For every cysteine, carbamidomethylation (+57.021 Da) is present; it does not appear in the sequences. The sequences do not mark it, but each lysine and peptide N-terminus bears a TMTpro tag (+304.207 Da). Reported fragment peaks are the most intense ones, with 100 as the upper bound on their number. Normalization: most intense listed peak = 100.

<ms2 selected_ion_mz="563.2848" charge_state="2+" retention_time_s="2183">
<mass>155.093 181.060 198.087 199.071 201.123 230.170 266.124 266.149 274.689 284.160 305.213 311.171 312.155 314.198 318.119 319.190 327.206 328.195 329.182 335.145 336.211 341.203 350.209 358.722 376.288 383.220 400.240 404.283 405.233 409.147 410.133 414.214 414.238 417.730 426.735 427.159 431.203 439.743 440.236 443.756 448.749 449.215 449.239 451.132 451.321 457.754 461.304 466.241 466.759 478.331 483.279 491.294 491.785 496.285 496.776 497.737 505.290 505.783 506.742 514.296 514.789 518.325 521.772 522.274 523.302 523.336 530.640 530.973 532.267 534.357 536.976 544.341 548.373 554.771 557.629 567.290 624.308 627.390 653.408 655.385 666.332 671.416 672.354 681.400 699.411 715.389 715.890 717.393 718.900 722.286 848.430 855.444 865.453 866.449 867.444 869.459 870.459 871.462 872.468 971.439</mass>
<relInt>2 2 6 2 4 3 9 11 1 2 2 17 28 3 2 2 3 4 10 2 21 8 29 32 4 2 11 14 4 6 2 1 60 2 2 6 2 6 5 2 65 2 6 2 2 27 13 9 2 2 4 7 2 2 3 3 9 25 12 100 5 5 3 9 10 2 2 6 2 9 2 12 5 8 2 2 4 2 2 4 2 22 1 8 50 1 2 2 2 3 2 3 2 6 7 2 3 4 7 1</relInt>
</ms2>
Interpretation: VGTHQS(+79.97)L
Assignment confidence: 0.99
PTMs: phosphorylation on S6; Elemental formula: C39[13C]7H78N11[15N]2O17P; Calculated monoisotopic mass: 1124.5552 Da; Intensity explained: 54%; Bond coverage: 5 of 6; Residues whose order the peaks leave open: T3-H4
Peak assignments:
514.296: precursor-H3PO4++
448.749: b6-H3PO4++
414.238: b5++
699.411: b4
350.209: b4++
671.416: a4
404.283: b1
461.304: b2
544.341: b3-H2O
329.182: y3-H3PO4
466.241: y4-H3PO4
266.124: HQ internal
534.357: a3
554.771: precursor-NH3++
341.203: b4-H2O++
681.400: b4-H2O
409.147: y3-H2O
427.159: y3
376.288: a1
624.308: y6-H3PO4
405.233: b5-H2O++
201.123: y2-H3PO4
497.737: b6++
722.286: y6
305.213: cleaved tag
567.290: y5-H3PO4
410.133: y3-NH3

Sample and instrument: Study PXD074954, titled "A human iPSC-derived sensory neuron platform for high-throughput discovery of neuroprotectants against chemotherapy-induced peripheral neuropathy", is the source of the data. This one is from Homo sapiens. The sample: run type: fraction series; extract: Fe-NTA phosphopeptide enrichment; fraction: 23. Enzyme: trypsin. MS2 spectra: HCD, acquired on Orbitrap Ascend.